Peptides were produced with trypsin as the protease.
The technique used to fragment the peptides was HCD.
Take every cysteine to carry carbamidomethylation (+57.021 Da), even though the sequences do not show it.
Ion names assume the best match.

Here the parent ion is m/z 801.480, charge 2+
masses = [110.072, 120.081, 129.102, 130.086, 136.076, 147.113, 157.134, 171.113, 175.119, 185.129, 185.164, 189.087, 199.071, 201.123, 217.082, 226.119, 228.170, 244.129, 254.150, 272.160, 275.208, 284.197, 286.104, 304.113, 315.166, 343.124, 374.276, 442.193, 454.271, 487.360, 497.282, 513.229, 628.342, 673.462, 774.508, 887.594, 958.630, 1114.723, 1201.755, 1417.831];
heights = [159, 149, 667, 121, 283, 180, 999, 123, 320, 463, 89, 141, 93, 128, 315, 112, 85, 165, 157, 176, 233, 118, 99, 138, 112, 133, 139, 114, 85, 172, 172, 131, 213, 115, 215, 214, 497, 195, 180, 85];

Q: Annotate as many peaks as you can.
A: y1 (147.11), y2 (275.21), y3 (374.28), y4 (487.36), y6 (673.46), y7 (774.51), y8 (887.59), y9 (958.63), y11 (1114.72), y12 (1201.76), y14 (1417.83), b2 (185.13), b3 (272.16), y1-H2O (129.10), y1-NH3 (130.09), b3-H2O (254.15), a2 (157.13), int. VA (171.11), int. TS (189.09), int. SE-H2O (199.07), int. IS (201.12), int. SE (217.08), int. SGV-H2O (226.12), int. VK (228.17), int. SGV (244.13), int. VAL (284.20), int. SES-H2O (286.10), int. SES (304.11), int. SGVA (315.17)

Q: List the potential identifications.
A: AISESGVALTSVLVKK
Estimated probability: 99%
Could also be: none

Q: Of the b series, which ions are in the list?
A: b2 and b3.

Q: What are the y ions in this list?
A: y1, y2, y3, y4, y6, y7, y8, y9, y11, y12 and y14.

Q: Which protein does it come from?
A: Liver carboxylesterase 1 (CES1, P23141), residues 243 to 258; the same sequence is also encoded elsewhere (other genes: 1).

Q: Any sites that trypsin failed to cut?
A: No cut occurred after K15, so the count is 1.